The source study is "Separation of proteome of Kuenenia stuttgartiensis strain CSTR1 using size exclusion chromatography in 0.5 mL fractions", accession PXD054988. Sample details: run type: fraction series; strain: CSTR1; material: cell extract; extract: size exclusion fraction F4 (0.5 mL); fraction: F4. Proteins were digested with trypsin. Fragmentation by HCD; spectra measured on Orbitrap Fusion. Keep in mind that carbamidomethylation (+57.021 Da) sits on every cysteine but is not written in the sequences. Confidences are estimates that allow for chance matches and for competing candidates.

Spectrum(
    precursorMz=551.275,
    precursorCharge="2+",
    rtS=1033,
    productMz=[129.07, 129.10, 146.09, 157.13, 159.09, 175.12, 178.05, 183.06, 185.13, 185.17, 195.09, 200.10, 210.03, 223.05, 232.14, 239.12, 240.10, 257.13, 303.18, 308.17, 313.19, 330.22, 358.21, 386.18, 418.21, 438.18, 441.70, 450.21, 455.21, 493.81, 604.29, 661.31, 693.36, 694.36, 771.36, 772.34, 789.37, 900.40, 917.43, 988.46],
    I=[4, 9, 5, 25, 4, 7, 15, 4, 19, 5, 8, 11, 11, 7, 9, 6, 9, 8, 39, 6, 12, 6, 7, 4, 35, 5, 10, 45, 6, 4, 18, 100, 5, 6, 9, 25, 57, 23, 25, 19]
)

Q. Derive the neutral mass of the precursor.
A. 1100.535 Da, where the mass equals 2 times (m/z − 1.00728).

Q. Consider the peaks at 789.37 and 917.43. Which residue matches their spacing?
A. With a residue mass of 128.06, glutamine (Q) matches the gap of 128.06.

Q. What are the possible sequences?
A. {"LAQQGWDAGR": "high, 99%"}

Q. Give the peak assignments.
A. {"int(AG)": 129.07, "a2": 157.13, "immonium W": 159.09, "y1": 175.12, "b2": 185.13, "int(AQ)": 200.10, "y2": 232.14, "int(QQ)": 257.13, "y3": 303.18, "b3": 313.19, "y7-H2O++": 386.18, "y4": 418.21, "y8-H2O++": 450.21, "y5": 604.29, "y6": 661.31, "y7-H2O": 771.36, "y7-NH3": 772.34, "y7": 789.37, "y8-NH3": 900.40, "y8": 917.43, "y9": 988.46}

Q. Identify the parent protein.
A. Uncharacterized protein (kuste2346, Q1Q690, Kuenenia stuttgartiensis), residues 176 to 185; the same sequence is also encoded elsewhere (other genes: 1).

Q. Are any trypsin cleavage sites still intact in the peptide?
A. No missed cleavages.

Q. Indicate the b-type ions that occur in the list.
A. b2 and b3.